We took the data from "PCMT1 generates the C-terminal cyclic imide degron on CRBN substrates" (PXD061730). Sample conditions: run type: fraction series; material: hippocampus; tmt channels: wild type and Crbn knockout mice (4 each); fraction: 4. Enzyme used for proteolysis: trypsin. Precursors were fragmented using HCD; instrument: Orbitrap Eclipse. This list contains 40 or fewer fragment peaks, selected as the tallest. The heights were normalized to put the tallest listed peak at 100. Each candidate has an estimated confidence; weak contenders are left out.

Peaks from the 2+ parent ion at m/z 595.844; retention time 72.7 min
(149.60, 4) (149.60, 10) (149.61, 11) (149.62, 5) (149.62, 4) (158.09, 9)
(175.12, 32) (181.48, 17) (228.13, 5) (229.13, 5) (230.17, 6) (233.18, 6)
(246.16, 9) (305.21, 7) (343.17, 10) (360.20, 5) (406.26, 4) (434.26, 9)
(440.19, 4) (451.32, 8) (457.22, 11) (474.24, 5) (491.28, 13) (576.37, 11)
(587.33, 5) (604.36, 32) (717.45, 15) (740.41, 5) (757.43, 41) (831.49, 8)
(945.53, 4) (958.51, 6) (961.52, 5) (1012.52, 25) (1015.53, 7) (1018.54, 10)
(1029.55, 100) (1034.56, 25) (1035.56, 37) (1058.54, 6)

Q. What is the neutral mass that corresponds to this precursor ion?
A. 1189.673 Da. Working: subtract the proton mass 1.00728 from the m/z, then multiply by 2.

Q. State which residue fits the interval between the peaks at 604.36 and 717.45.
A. The residue mass of leucine or isoleucine (L/I) is 113.08, which matches the gap of 113.09.

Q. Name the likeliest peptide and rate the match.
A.
1) (tmtpro)-EGLLNNAR | near certain

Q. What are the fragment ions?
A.
- y1-NH3, 158.09
- y1, 175.12
- int(LN), 228.13
- y2-NH3, 229.13
- y2, 246.16
- whole tag, 305.21
- y3-NH3, 343.17
- y3, 360.20
- a1, 406.26
- b1, 434.26
- y4-NH3, 457.22
- y4, 474.24
- b2, 491.28
- a3, 576.37
- y5, 587.33
- b3, 604.36
- b4, 717.45
- y7-NH3, 740.41
- y7, 757.43
- b5, 831.49
- b6, 945.53

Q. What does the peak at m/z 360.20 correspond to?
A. At m/z 360.20 the ion is y3, which denotes the last 3 residues (NAR), charge 1+.